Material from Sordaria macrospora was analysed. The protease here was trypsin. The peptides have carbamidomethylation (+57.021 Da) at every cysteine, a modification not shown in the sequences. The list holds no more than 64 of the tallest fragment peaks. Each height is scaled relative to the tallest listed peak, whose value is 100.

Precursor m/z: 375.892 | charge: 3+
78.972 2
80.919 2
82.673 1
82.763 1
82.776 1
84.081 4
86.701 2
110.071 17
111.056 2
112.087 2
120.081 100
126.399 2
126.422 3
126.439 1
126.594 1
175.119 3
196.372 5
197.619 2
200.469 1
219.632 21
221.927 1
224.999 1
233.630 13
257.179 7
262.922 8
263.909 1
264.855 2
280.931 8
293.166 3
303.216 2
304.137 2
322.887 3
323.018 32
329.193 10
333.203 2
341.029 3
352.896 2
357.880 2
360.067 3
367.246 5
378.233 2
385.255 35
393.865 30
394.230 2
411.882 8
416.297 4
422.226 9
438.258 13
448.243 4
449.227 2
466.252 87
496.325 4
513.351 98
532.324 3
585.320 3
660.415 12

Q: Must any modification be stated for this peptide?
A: No, there is none to report.

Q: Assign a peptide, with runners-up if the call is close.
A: RATHFPLRK
Match probability: 99%

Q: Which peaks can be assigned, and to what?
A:
m/z 84.08: Imm-K-NH3
m/z 110.07: Imm-H
m/z 112.09: Imm-R-NH3
m/z 120.08: Imm-F
m/z 233.63: b4++
m/z 257.18: y4++
m/z 303.22: y2
m/z 329.19: b3
m/z 367.25: internal PLR
m/z 416.30: y3
m/z 438.26: a4
m/z 448.24: b4-H2O
m/z 449.23: b4-NH3
m/z 466.25: b4
m/z 496.33: y4-NH3
m/z 513.35: y4
m/z 660.42: y5

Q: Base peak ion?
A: The annotation at m/z 120.081 is Imm-F, which stands for the immonium ion of phenylalanine.

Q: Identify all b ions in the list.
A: b3 and b4.